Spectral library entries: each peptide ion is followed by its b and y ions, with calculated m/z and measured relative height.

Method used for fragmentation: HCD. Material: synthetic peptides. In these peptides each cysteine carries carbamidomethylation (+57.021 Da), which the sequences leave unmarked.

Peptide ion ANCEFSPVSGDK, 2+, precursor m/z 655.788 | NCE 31
<pre>
mz[147.1128]=74 (y1)
mz[186.0873]=59 (b2)
mz[262.1397]=26 (y2)
mz[301.6609]=9 (y6 2+)
mz[319.1612]=11 (y3)
mz[346.1180]=32 (b3)
mz[406.1932]=47 (y4)
mz[475.1606]=9 (b4)
mz[505.2617]=1 (y5)
mz[563.2477]=17 (y10 2+)
mz[602.3144]=88 (y6)
mz[622.2290]=4 (b5)
mz[689.3464]=100 (y7)
mz[709.2610]=1 (b6)
mz[836.4149]=95 (y8)
mz[965.4575]=39 (y9)
mz[992.4142]=1 (b9)
mz[1125.4882]=22 (y10)
</pre>

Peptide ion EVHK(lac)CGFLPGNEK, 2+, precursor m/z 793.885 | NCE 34
<pre>
mz[147.1128]=10 (y1)
mz[229.1183]=5 (b2)
mz[276.1554]=4 (y2)
mz[329.1819]=1 (y6 2+)
mz[390.1983]=4 (y3)
mz[447.2198]=7 (y4)
mz[544.2725]=100 (y5)
mz[657.3566]=13 (y6)
mz[679.8297]=2 (y11 2+)
mz[804.4250]=4 (y7)
mz[861.4465]=14 (y8)
mz[1140.5507]=2 (b9)
mz[1358.6521]=2 (y11)
</pre>

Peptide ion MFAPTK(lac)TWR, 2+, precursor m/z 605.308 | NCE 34
<pre>
mz[175.1190]=8 (y1)
mz[279.1162]=38 (b2)
mz[331.6847]=1 (y4 2+)
mz[350.1533]=13 (b3)
mz[361.1983]=5 (y2)
mz[382.2085]=2 (y5 2+)
mz[430.7349]=40 (y6 2+)
mz[462.2459]=9 (y3)
mz[466.2534]=6 (y7 2+)
mz[662.3621]=12 (y4)
mz[763.4097]=26 (y5)
mz[860.4625]=100 (y6)
mz[931.4996]=56 (y7)
mz[1078.5680]=14 (y8)
</pre>

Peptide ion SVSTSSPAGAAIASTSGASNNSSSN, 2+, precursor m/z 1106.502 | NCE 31
<pre>
mz[133.0608]=48 (y1)
mz[187.1077]=56 (b2)
mz[220.0928]=36 (y2)
mz[274.1397]=10 (b3)
mz[307.1248]=57 (y3)
mz[375.1874]=6 (b4)
mz[508.1998]=35 (y5)
mz[549.2515]=8 (b6)
mz[622.2427]=79 (y6)
mz[709.2747]=75 (y7)
mz[717.3414]=29 (b8)
mz[780.3118]=36 (y8)
mz[837.3333]=68 (y9)
mz[845.4000]=32 (b10)
mz[916.4371]=86 (b11)
mz[924.3654]=55 (y10)
mz[1025.4130]=26 (y11)
mz[1029.5211]=32 (b12)
mz[1100.5582]=10 (b13)
mz[1112.4451]=65 (y12)
mz[1183.4822]=100 (y13)
mz[1187.5902]=6 (b14)
mz[1288.6379]=14 (b15)
mz[1296.5663]=27 (y14)
mz[1367.6034]=8 (y15)
mz[1375.6699]=11 (b16)
mz[1495.6619]=27 (y17)
mz[1503.7285]=9 (b18)
mz[1663.7518]=4 (y19)
</pre>

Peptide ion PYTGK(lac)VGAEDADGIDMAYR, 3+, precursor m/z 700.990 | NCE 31
<pre>
mz[175.1190]=52 (y1)
mz[261.1234]=11 (b2)
mz[310.1579]=8 (b5 2+)
mz[328.1471]=1 (y5 2+)
mz[338.1823]=20 (y2)
mz[359.6921]=4 (b6 2+)
mz[362.1711]=16 (b3)
mz[384.6891]=1 (y6 2+)
mz[388.2029]=15 (b7 2+)
mz[409.2194]=23 (y3)
mz[419.1925]=8 (b4)
mz[423.7214]=1 (b8 2+)
mz[488.2427]=1 (b9 2+)
mz[506.2318]=1 (y9 2+)
mz[540.2599]=41 (y4)
mz[545.7562]=1 (b10 2+)
mz[581.2748]=2 (b11 2+)
mz[619.3086]=48 (b5)
mz[655.2868]=100 (y5)
mz[718.3770]=37 (b6)
mz[723.8410]=1 (b14 2+)
mz[768.3709]=11 (y6)
mz[775.3985]=8 (b7)
mz[825.3923]=55 (y7)
mz[846.4356]=12 (b8)
mz[940.4193]=36 (y8)
mz[975.4782]=7 (b9)
mz[1002.4544]=1 (y18 2+)
mz[1011.4564]=14 (y9)
mz[1090.5051]=13 (b10)
mz[1126.4834]=12 (y10)
mz[1161.5422]=2 (b11)
mz[1255.5260]=2 (y11)
mz[1276.5692]=1 (b12)
mz[1333.5907]=4 (b13)
mz[1383.5845]=3 (y13)
mz[1446.6747]=1 (b14)
mz[1561.7017]=1 (b15)
</pre>

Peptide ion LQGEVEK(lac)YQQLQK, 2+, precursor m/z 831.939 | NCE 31
<pre>
mz[147.1128]=27 (y1)
mz[242.1499]=100 (b2)
mz[275.1714]=26 (y2)
mz[299.1714]=20 (b3)
mz[388.2554]=26 (y3)
mz[404.2216]=1 (y6 2+)
mz[428.2140]=28 (b4)
mz[428.7242]=1 (b7 2+)
mz[504.2797]=2 (y7 2+)
mz[510.2558]=3 (b8 2+)
mz[516.3140]=18 (y4)
mz[527.2824]=4 (b5)
mz[568.8010]=2 (y8 2+)
mz[574.2852]=1 (b9 2+)
mz[618.3351]=1 (y9 2+)
mz[638.3144]=2 (b10 2+)
mz[644.3726]=30 (y5)
mz[656.3250]=2 (b6)
mz[682.8564]=1 (y10 2+)
mz[775.3965]=3 (y12 2+)
mz[807.4359]=47 (y6)
mz[856.4411]=2 (b7)
mz[1007.5520]=34 (y7)
mz[1019.5044]=2 (b8)
mz[1136.5946]=48 (y8)
mz[1147.5630]=4 (b9)
mz[1235.6631]=31 (y9)
mz[1275.6216]=3 (b10)
mz[1364.7056]=2 (y10)
mz[1388.7056]=1 (b11)
mz[1421.7271]=54 (y11)
mz[1516.7642]=1 (b12)
</pre>

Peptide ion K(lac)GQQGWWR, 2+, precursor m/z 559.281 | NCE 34
<pre>
mz[175.1190]=43 (y1)
mz[258.1448]=30 (b2)
mz[361.1983]=40 (y2)
mz[386.2034]=31 (b3)
mz[514.2620]=6 (b4)
mz[547.2776]=15 (y3)
mz[571.2834]=3 (b5)
mz[604.2991]=70 (y4)
mz[732.3576]=56 (y5)
mz[757.3628]=3 (b6)
mz[860.4162]=45 (y6)
mz[917.4377]=100 (y7)
mz[943.4421]=1 (b7)
</pre>

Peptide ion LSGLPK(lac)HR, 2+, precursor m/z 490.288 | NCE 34
<pre>
mz[175.1190]=13 (y1)
mz[201.1234]=9 (b2)
mz[258.1448]=17 (b3)
mz[305.1770]=29 (y4 2+)
mz[312.1779]=6 (y2)
mz[361.7190]=3 (y5 2+)
mz[371.2289]=1 (b4)
mz[390.2298]=2 (y6 2+)
mz[403.2320]=1 (b7 2+)
mz[433.7458]=5 (y7 2+)
mz[512.2939]=5 (y3)
mz[609.3467]=100 (y4)
mz[722.4308]=3 (y5)
mz[779.4523]=26 (y6)
mz[866.4843]=28 (y7)
</pre>